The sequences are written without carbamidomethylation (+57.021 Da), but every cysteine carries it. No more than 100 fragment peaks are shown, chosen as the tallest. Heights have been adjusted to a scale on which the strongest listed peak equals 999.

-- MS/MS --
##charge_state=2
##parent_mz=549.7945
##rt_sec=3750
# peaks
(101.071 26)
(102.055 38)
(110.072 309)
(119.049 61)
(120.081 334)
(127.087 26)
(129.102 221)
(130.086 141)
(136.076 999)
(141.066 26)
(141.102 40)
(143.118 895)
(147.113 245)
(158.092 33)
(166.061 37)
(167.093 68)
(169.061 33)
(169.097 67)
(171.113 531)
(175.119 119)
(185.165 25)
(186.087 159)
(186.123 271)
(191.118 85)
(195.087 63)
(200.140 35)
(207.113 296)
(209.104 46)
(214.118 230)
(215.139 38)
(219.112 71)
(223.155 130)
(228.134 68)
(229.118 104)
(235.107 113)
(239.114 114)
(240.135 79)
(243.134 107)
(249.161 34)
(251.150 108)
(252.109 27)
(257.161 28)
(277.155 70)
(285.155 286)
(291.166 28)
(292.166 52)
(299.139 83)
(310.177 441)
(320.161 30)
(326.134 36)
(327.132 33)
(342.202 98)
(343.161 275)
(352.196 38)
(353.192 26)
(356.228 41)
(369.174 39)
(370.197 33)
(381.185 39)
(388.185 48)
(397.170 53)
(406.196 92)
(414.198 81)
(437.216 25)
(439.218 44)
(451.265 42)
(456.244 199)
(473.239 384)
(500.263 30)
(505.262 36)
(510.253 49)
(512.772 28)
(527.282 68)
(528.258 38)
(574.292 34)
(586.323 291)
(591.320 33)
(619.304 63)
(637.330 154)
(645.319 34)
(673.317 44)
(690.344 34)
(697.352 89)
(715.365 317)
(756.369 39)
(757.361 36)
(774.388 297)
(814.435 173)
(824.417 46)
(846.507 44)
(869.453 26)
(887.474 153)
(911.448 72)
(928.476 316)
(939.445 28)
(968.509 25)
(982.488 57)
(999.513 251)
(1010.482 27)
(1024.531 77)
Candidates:
1. VANVELYYK [99%]
Elemental formula: C52H79N11O15
Monoisotopic mass: 1097.5757 Da
Error: -1.1 ppm
Intensity explained: 65%
Backbone bonds with an ion: 8 of 8
Measured neutral mass: 1097.574 Da
Order not fixed by the main ion series: none
Fragment matches: E immonium = 102.055; y1-H2O = 129.102; y1-NH3 = 130.086; Y immonium = 136.076; a2 = 143.118; y1 = 147.113; AN-CO internal = 158.092; b2 = 171.113; AN internal = 186.087; NV-CO internal = 186.123; NV internal = 214.118; EL-CO internal = 215.139; VE internal = 229.118; EL internal = 243.134; LY-CO internal = 249.161; a3 = 257.161; LY internal = 277.155; b3 = 285.155; y2-H2O = 292.166; YY-CO internal = 299.139; y2 = 310.177; YY internal = 327.132; VEL internal = 342.202; NVE internal = 343.161; ELY-H2O internal = 388.185; ELY internal = 406.196; ANVE internal = 414.198; NVEL internal = 456.244; y3 = 473.239; y8²⁺ = 500.263; VELY internal = 505.262; y4 = 586.323; y5-H2O = 697.352; y5 = 715.365; y6 = 814.435; y7-NH3 = 911.448; y7 = 928.476; y8-NH3 = 982.488; y8 = 999.513
Apparently also in the isolation window: YAFATAHIHGEIYR/3 at m/z 550.28, with y1 = 175.119; b2 = 235.107; y3 = 451.265; y5 = 637.330; y6 = 774.388; y7 = 887.474; y8 = 1024.531

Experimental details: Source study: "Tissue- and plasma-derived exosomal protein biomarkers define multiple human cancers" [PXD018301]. Species in the dataset: Homo sapiens and Mus musculus. Experimental condition: strain: Pan02 (pancreatic cancer cell line); material: exosomes from cell culture supernatant; extract: sequential ultracentrifugation, tryptic digest. Digested with trypsin. Peptides were fragmented with HCD.